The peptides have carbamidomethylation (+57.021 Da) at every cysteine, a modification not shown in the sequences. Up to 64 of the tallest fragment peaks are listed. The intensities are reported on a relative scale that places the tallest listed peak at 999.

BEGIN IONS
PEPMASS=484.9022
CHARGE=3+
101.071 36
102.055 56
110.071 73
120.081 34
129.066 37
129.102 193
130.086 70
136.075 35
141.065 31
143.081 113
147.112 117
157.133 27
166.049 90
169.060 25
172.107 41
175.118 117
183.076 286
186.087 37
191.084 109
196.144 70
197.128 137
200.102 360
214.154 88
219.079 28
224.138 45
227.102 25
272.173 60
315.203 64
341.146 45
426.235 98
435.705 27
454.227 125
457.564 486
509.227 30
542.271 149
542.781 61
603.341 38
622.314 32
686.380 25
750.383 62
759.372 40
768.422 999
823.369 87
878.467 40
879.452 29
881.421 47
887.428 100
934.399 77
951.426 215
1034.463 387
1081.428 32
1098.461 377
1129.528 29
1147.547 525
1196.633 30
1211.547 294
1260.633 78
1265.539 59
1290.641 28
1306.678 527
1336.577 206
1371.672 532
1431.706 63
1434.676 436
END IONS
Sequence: QLIM[+15.9949]QSEM[+15.9949]RER, 0.99
PTMs: oxidation on M4 and oxidation on M8 | Molecular formula: C57H101N19O21S2 | Intensity explained: 29% | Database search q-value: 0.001 | Taxon: Homo sapiens | Neutral mass: 1451.685 Da
Annotation:
y1	175.12
y6	823.37
y7	951.43
y8	1098.46
y9	1211.55
y6-CH4SO	759.37
y7-CH4SO	887.43
y7-NH3	934.40
y8-CH4SO	1034.46
y8-NH3	1081.43
y9-CH4SO	1147.55
y10-CH4SO	1260.63
b2-H2O	224.14
a1	101.07
a2	214.15
immonium E	102.06

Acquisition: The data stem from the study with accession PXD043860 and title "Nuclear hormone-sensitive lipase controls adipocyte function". Taxon: Homo sapiens. enzyme=trypsin. MS/MS acquired on Q Exactive. These are deconvoluted peaks, so an ion of higher charge, the precursor included, can appear at its 1+ m/z.